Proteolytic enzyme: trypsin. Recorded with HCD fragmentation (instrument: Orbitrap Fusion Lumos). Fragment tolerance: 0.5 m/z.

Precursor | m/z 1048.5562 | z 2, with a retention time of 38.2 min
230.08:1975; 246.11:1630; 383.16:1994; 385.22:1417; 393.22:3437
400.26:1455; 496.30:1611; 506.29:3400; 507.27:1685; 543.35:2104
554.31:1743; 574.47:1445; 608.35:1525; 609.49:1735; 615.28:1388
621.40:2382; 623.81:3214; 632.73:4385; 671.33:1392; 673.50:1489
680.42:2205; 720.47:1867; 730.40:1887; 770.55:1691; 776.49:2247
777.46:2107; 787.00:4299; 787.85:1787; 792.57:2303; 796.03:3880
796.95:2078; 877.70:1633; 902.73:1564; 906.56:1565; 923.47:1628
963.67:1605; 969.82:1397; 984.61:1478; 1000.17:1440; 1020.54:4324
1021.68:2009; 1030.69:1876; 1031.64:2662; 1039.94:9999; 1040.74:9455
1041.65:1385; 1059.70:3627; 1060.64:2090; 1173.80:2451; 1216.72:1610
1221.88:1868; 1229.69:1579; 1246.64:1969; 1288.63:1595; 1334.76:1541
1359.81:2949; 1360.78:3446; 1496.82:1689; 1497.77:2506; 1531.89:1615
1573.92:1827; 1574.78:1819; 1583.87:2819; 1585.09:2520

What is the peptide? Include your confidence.
QTIGISHADNPELVDLFVK, confident

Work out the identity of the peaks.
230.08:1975 b2+; 246.11:1630 y2+; 383.16:1994 b4-NH3+; 385.22:1417 ?; 393.22:3437 y3+
400.26:1455 b4+; 496.30:1611 b5-NH3+; 506.29:3400 y4+; 507.27:1685 ?; 543.35:2104 ?
554.31:1743 ?; 574.47:1445 ?; 608.35:1525 ?; 609.49:1735 ?; 615.28:1388 ?
621.40:2382 y5+; 623.81:3214 ?; 632.73:4385 ?; 671.33:1392 ?; 673.50:1489 ?
680.42:2205 ?; 720.47:1867 y6+ or b7-NH3+; 730.40:1887 ?; 770.55:1691 ?; 776.49:2247 ?
777.46:2107 ?; 787.00:4299 ?; 787.85:1787 ?; 792.57:2303 y14++; 796.03:3880 b15++
796.95:2078 ?; 877.70:1633 y16++; 902.73:1564 ?; 906.56:1565 b9-NH3+; 923.47:1628 b9+
963.67:1605 ?; 969.82:1397 ?; 984.61:1478 y18++; 1000.17:1440 ?; 1020.54:4324 b10-NH3+
1021.68:2009 b10-NH3+ isotope; 1030.69:1876 ?; 1031.64:2662 ?; 1039.94:9999 precursor-H2O++; 1040.74:9455 ?
1041.65:1385 ?; 1059.70:3627 y9+; 1060.64:2090 y9+ isotope; 1173.80:2451 y10+; 1216.72:1610 ?
1221.88:1868 ?; 1229.69:1579 ?; 1246.64:1969 b12-NH3+; 1288.63:1595 y11+; 1334.76:1541 ?
1359.81:2949 y12+; 1360.78:3446 ?; 1496.82:1689 y13+; 1497.77:2506 ?; 1531.89:1615 ?
1573.92:1827 ?; 1574.78:1819 ?; 1583.87:2819 y14+; 1585.09:2520 ?

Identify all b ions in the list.
b2, b4, b9 and b15.

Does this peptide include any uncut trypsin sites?
None were missed.